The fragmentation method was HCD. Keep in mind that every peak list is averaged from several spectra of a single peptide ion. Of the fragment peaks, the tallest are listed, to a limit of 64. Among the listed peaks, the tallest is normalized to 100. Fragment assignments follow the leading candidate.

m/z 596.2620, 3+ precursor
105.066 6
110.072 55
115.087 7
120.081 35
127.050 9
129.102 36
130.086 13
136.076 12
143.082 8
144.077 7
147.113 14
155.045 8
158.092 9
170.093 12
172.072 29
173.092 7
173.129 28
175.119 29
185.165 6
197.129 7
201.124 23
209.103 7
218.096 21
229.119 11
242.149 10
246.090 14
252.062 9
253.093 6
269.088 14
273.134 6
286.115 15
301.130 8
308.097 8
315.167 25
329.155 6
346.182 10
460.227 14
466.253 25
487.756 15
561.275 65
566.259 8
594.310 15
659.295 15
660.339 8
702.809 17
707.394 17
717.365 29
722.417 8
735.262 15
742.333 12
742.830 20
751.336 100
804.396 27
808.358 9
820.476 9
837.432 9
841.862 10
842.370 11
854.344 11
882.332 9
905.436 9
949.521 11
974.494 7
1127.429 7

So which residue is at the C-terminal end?
R, arginine.

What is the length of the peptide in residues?
18 residues.

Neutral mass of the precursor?
M = (m/z − 1.00728) × 3 = 1785.764 Da.

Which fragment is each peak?
120.081 → F immonium
144.077 → a2
155.045 → b2-NH3
158.092 → y1-NH3
172.072 → b2
173.129 → internal VT-CO
175.119 → y1
201.124 → internal VT
269.088 → b3-NH3
286.115 → b3
315.167 → internal VTN
329.155 → y3-NH3
346.182 → y3
460.227 → y4
561.275 → y5
659.295 → y13^2
660.339 → y6
702.809 → y14^2
717.365 → y7
735.262 → b8
742.333 → y15-H2O^2
742.830 → y15-NH3^2
751.336 → y15^2
804.396 → y8
808.358 → y16^2
854.344 → a9
882.332 → b9
905.436 → y9
1127.429 → b12

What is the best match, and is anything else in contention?
1) NGNPSGEGFTSGVTNNGR, carrying a sodium ion in place of a proton (+21.982 Da) at an undetermined site (very high)

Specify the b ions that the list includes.
b2, b3, b8, b9 and b12.

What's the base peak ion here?
Peak at m/z 751.336, assigned y15^2: the last 15 residues (PSGEGFTSGVTNNGR), charge 2+.

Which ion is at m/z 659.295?
At m/z 659.295 the ion is y13^2, which denotes the last 13 residues (GEGFTSGVTNNGR), charge 2+.

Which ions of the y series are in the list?
y1, y3, y4, y5, y6, y7, y8, y9, y13, y14, y15 and y16.